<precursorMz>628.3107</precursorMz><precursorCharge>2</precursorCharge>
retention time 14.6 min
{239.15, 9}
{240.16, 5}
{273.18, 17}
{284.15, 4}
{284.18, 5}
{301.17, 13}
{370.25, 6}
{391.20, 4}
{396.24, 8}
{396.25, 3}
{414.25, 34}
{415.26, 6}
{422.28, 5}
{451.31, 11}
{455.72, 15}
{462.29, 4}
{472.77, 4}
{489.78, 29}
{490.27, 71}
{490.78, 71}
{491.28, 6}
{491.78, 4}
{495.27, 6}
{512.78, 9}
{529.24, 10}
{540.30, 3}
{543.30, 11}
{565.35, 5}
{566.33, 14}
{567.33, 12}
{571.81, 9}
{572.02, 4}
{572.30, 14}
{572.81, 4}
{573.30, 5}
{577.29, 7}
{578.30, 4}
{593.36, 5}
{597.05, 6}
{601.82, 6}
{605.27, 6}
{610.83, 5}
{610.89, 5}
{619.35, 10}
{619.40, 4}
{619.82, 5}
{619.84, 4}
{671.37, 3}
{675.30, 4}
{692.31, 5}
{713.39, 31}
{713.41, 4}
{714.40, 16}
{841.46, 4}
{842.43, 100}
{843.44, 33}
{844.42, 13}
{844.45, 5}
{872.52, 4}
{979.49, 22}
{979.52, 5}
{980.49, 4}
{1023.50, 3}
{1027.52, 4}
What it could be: {"LYHEFN(deam)YIR": "95%"}
Modifications: deamidation on N6
Elemental formula: C60H82N14O16
Calculated monoisotopic mass: 1254.6033 Da
Precursor mass error: +2.8 ppm
Share of listed intensity explained: 47%
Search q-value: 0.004
Precursor neutral mass: 1254.607 Da
Residues whose order the peaks leave open: Y7-R9
Annotation:
451.31 y3
566.33 y4
713.39 y5
842.43 y6
979.49 y7
490.27 y7^2
571.81 y8^2
414.25 b3
543.30 b4
396.24 b3-H2O
619.35 p-H2O^2
415.26 b3 13C
843.44 y6 13C

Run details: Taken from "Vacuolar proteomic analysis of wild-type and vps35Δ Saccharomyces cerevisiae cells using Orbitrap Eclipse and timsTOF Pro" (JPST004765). Species sampled: Saccharomyces cerevisiae. The sample: strain: BY4741; material: isolated vacuoles; genotype: vps35 deletion; time: stationary phase. Protease used: trypsin. Fragment masses are of low resolution, good to about 0.5 m/z.